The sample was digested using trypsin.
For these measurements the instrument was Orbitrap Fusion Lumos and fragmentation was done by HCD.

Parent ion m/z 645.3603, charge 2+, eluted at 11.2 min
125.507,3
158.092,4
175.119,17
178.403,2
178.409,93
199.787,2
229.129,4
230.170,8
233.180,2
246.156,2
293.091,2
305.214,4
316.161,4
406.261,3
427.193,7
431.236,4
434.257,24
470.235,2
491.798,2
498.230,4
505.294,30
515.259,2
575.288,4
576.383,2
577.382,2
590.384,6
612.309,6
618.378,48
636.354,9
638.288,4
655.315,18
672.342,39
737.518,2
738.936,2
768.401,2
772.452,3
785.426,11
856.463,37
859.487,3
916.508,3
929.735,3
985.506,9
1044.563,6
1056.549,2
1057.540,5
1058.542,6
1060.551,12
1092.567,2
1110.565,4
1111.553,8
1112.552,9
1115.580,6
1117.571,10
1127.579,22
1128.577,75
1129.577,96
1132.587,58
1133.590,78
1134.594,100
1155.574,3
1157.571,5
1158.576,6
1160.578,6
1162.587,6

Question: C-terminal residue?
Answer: Arginine (R).

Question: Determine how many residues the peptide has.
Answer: Peptide length = 10 residues.

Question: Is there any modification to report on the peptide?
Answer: Yes. Mods: a TMTpro tag on the N-terminus.

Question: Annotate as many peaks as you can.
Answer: 175.119 [y1 +R]; 246.156 [y2 +A]; 431.236 [y4 +GQ]; 575.288 [y6 +GS]; 672.342 [y7 +P]; 785.426 [y8 +L]; 856.463 [y9 +A]; 434.257 [b1 +[TMTpro]-E]; 505.294 [b2 +A]; 618.378 [b3 +L]; 772.452 [b5 +PG]; 859.487 [b6 +S]; 916.508 [b7 +G]; 1044.563 [b8 +Q]; 158.092 [y1-17]; 229.129 [y2-17]; 655.315 [y7-17]; 768.401 [y8-17]; 406.261 [a1]; 590.384 [a3]; 636.354 [prec-18(2+)]; 427.193 [internal-PGSGQ]; 498.230 [internal-PGSGQA]; 305.214 [tag ion]

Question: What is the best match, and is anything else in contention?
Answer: [TMTpro]-EALPGSGQAR [secure, 99%]

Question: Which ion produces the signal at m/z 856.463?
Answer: m/z 856.463 is assigned as y9, that is, the last 9 residues (ALPGSGQAR), charge 1+.